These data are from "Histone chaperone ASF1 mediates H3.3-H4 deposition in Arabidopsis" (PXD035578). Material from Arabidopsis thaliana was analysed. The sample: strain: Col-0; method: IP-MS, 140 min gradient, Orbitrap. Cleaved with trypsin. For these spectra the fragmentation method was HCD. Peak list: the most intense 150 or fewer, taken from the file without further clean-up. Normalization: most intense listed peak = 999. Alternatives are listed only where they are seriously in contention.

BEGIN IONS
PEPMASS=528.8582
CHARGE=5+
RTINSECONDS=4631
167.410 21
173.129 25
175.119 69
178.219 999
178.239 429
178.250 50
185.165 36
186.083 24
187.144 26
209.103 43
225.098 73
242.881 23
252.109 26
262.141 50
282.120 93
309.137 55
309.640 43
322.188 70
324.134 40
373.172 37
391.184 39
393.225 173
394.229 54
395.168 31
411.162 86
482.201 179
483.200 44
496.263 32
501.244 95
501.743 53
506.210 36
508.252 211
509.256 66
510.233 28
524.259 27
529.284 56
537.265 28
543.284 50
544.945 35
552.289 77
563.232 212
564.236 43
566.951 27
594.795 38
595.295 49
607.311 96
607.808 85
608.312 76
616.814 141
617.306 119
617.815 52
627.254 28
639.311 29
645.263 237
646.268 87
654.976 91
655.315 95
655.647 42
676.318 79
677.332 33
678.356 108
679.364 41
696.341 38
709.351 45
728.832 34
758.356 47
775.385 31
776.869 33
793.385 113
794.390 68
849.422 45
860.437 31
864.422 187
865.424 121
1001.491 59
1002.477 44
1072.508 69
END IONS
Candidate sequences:
  SGHEAYIVSHNM(ox)LLAHADAVDAFR (firm, 99%)
PTMs: oxidation on M12
Theoretical neutral mass: 2639.2551 Da
Explained intensity: 40%
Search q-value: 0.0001
Order not fixed by the main ion series: S1-H3, I7-V8, S9-L14, A19-V20
Fragment matches: y1 175.119, y2 322.188, y3 393.225, y4 508.252, y6 678.356, y7 793.385, y8 864.422, y9^2+ 501.244, y10 1072.508, y16^3+ 595.295, b3 282.120, b4 411.162, b5 482.201, b6 645.263, b18^3+ 654.976, b6-18 627.254, GHEA internal 395.168, y3 iso1 394.229, b5 iso1 483.200, y9^2+ iso1 501.743, y4 iso1 509.256, b6 iso1 646.268, b18^3+ iso1 655.315, b18^3+ iso2 655.647, y6 iso1 679.364, y7 iso1 794.390, y8 iso1 865.424